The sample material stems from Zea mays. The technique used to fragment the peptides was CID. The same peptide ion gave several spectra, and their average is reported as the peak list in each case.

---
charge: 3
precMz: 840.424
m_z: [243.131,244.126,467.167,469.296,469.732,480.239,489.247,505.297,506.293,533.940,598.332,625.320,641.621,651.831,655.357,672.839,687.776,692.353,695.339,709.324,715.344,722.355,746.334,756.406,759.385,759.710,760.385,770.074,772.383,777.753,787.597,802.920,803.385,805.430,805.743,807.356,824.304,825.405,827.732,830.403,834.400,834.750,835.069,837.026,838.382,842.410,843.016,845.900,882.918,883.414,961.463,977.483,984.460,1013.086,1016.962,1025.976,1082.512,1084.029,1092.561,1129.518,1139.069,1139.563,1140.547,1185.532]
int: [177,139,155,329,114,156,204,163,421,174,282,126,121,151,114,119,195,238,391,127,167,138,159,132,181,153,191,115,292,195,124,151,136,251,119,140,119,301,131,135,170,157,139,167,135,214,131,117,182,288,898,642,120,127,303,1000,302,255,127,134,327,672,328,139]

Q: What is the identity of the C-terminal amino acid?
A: Lysine [K].

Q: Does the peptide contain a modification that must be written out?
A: Yes. What should be reported: deamidation on N15.

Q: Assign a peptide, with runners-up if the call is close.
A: LEILEGTDMKPSDIN[Deamidated]GLADPYVK
Chance of being right: 99%

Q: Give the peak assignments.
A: 506.293 (y4+) | 692.353 (y6+) | 805.430 (y7+) | 977.483 (y9+) | 489.247 (y9++) | 695.339 (y13++) | 759.385 (y14++) | 961.463 (y18++) | 1025.976 (y19++) | 1082.512 (y20++) | 1139.069 (y21++) | 759.710 (y21+++) | 243.131 (b2+) | 469.296 (b4+) | 598.332 (b5+) | 655.357 (b6+) | 756.406 (b7+) | 715.344 (b13++) | 480.239 (y9-H2O++) | 1016.962 (y19-H2O++) | 984.460 (b9-H2O+) | 834.400 (parent-H2O+++) | 834.750 (parent-NH3+++) | 1139.563 (y21++ isotope)